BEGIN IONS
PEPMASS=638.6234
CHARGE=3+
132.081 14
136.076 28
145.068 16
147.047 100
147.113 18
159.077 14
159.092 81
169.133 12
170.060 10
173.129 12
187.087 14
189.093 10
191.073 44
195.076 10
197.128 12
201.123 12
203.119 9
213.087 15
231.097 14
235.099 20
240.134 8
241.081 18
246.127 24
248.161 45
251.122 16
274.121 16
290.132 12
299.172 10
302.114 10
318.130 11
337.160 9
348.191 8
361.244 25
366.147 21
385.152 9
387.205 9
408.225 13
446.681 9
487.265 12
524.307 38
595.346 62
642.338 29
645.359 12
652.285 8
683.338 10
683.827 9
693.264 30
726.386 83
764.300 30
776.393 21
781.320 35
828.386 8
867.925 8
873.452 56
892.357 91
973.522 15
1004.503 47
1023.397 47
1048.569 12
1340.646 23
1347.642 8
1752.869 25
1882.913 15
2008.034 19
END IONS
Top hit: EEWEHAQMFMAYLTK (prob. 99%)
Mods: none
Formula: C87H124N20O25S2
Monoisotopic mass: 1912.8488 Da
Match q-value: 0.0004
Source protein: Ferritin (NEMVEDRAFT_v1g123261, A7SM22)
Protein positions: 49-63
Fragment assignments: 147.113: y1, 248.161: y2, 361.244: y3, 524.307: y4, 595.346: y5, 726.386: y6, 873.452: y7, 1004.503: y8, 1340.646: y11, 828.386: y13^2+, 241.081: b2-H2O, 693.264: b5-H2O, 764.300: b6-H2O, 892.357: b7-H2O, 446.681: b7-H2O^2+, 1023.397: b8-H2O, 231.097: a2, 337.160: int. HAQ, 348.191: int. AYL, 366.147: int. MAY, 136.076: immonium Y, 159.092: immonium W

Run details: The sample originates from Nematostella vectensis. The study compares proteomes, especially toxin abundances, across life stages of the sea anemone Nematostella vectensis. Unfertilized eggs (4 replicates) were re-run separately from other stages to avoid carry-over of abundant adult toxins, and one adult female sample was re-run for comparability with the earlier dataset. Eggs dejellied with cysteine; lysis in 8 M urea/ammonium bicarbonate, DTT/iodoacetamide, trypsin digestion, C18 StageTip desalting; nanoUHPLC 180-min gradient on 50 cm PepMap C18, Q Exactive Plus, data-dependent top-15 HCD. Proteolytic enzyme: trypsin. Fragment peaks have been charge-reduced to 1+ wherever their charge could be determined.